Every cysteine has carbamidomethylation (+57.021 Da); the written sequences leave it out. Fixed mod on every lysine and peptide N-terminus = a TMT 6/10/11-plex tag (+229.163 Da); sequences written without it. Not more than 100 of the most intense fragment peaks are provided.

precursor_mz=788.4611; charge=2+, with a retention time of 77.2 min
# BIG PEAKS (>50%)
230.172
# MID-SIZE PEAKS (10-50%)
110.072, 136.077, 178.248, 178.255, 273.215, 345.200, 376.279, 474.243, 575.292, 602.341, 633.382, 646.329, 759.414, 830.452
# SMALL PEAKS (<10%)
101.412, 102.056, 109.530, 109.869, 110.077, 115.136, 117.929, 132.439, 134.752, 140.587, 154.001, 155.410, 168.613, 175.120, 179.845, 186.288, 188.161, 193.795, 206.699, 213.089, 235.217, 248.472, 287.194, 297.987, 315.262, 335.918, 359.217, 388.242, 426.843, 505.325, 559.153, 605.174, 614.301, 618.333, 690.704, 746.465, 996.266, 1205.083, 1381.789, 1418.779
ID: DETALAIQEK (prob. 99%)
Elemental formula: C63[13C]8H120N14[15N]2O23 | Calculated monoisotopic mass: 1574.8921 Da | Mass error: +9.8 ppm | Bond coverage: 9 of 9 | Protein: Chromosome segregation ATPase-like protein (Dhaf_2035, B8FRF7) | Protein's organism: Desulfitobacterium hafniense | Measured neutral mass: 1574.908 Da
Fragment assignments: 376.279 (y1); 505.325 (y2); 633.382 (y3); 746.465 (y4); 345.200 (b1); 474.243 (b2); 575.292 (b3); 646.329 (b4); 759.414 (b5); 830.452 (b6); 618.333 (a4); 102.056 (immonium E); 230.172 (whole tag)

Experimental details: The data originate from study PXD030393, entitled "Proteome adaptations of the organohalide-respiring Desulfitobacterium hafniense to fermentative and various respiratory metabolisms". The sample was sourced from Desulfitobacterium hafniense DCB-2. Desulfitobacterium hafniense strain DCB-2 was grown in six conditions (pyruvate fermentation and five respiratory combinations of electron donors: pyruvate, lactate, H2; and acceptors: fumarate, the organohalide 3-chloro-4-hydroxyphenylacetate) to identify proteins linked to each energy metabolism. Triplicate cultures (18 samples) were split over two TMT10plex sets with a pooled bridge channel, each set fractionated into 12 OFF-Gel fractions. The sample: strain: DCB-2; material: cells; extract: OFF-Gel peptide fraction; fraction: 01. Cleavage enzyme: trypsin. Data were collected with HCD fragmentation on Orbitrap Fusion Lumos.